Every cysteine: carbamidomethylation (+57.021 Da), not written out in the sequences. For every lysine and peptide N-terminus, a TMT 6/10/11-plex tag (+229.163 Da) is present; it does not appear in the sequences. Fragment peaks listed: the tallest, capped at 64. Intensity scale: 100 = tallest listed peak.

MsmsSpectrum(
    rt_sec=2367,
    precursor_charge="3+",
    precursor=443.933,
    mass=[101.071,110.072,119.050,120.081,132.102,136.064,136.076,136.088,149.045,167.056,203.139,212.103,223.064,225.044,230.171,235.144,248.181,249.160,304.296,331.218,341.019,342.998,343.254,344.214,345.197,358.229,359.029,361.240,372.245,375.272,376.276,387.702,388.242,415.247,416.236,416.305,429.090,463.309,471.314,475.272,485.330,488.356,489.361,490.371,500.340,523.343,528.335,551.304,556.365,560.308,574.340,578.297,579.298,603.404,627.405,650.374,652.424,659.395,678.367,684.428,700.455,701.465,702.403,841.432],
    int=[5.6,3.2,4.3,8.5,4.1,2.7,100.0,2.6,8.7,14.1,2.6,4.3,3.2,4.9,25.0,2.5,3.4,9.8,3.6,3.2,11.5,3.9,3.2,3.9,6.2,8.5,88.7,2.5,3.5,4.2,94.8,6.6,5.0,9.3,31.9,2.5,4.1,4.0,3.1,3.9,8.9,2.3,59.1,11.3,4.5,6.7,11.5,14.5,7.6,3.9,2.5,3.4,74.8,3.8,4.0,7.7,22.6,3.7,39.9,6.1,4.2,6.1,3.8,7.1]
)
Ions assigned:
376.276 y1
489.361 y2
652.424 y3
345.197 b1
416.236 b2
579.298 b3
678.367 b4
841.432 b5
388.242 a2
551.304 a3
650.374 a4
136.076 Y immonium
230.171 cleaved tag
Best match: DAYVYLK
Confidence: almost certain
Modified residues: only the fixed ones; Molecular formula: C58[13C]8H102N10[15N]2O16; Share of listed intensity explained: 58%; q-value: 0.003; Observed mass: 1328.777 Da

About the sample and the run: Sampled organism(s): Rattus norvegicus. The sample: material: adenohypophysis; multiplexed conditions: negative control and GnRH (gonadorelin) treated. Digestion enzyme: trypsin. Acquisition details: instrument Q Exactive HF, fragmentation HCD.